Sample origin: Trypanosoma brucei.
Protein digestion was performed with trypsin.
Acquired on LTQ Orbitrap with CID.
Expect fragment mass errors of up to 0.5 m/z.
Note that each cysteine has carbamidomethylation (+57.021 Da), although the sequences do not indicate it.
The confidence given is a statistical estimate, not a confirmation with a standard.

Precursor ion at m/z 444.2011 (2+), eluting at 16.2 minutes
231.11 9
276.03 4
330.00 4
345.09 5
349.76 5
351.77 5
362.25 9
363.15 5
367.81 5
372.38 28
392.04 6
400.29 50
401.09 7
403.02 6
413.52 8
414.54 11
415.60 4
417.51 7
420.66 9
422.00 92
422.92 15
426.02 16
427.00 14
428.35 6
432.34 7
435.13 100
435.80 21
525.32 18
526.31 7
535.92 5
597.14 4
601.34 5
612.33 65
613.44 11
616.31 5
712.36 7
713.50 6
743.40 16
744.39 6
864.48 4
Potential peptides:
  SGMSYSGAK: 99%
Matched intensity: 42%
From protein: Inosine-5'-monophosphate dehydrogenase (Tb05.1P6.110, Q57ZS7)
Residues: 453-461
Organism: Trypanosoma brucei
Explained peaks: 435.13 is precursor-H2O^2 | 612.33 is y6 | 372.38 is y7^2 | 525.32 is y5 | 743.40 is y7 | 613.44 is y6 isotope | 362.25 is y4 | 744.39 is y7 isotope | 276.03 is b3